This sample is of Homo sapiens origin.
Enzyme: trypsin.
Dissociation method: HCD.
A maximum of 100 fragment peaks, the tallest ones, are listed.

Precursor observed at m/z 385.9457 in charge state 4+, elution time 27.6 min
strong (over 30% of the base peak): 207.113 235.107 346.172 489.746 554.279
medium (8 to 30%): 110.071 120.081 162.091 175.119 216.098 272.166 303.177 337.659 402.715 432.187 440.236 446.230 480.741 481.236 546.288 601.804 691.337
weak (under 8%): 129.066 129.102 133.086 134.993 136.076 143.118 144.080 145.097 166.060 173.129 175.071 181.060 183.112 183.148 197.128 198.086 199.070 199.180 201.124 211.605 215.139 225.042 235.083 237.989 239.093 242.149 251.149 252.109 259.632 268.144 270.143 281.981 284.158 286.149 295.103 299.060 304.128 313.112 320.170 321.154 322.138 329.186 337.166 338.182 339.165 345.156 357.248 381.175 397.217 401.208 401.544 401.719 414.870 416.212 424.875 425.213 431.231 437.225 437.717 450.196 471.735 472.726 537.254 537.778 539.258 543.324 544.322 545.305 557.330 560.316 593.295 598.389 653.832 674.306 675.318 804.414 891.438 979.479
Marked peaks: 175.12 -> y(1) +R, 303.18 -> y(2) +Q, 440.24 -> y(3) +H, 554.28 -> y(4) +N, 691.34 -> y(5) +H, 346.17 -> y(5)++, 804.41 -> y(6) +L, 402.72 -> y(6)++, 446.23 -> y(7)++ +S, 489.75 -> y(8)++ +S, 546.29 -> y(9)++ +I, 653.83 -> y(11)++ +SQ, 235.11 -> b(2) +SF, 322.14 -> b(3) +S, 450.20 -> b(4) +Q, 286.15 -> y(2)-NH3, 537.25 -> y(4)-NH3, 674.31 -> y(5)-NH3, 337.66 -> y(5)-NH3++, 437.23 -> y(7)-H2O++, 437.72 -> y(7)-NH3++, 480.74 -> y(8)-H2O++, 481.24 -> y(8)-NH3++, 537.78 -> y(9)-NH3++, 601.80 -> y(10)-NH3++, 304.13 -> b(3)-H2O, 432.19 -> b(4)-H2O, 675.32 -> b(12)-NH3++, 207.11 -> a(2), 173.13 -> internal IS-CO, 175.07 -> internal SS, 183.11 -> internal IS-H2O, 198.09 -> internal SQ-H2O, 201.12 -> internal IS, 216.10 -> internal SQ, 242.15 -> internal QI, 251.15 -> internal LH, 252.11 -> internal HN, 320.17 -> internal SLH-H2O, 338.18 -> internal SLH, 416.21 -> internal SQIS, 425.21 -> internal SSLH, 110.07 -> immonium H, 120.08 -> immonium F
Top candidate: SFSQISSLHNHQR
Assignment confidence: 0.99
Modifications: none
Monoisotopic mass: 1539.7542 Da
Mass error: -0.4 ppm
Intensity explained: 78%
Bonds covered: 11 of 12
Protein's organism: Homo sapiens
Order not fixed by the main ion series: S1-F2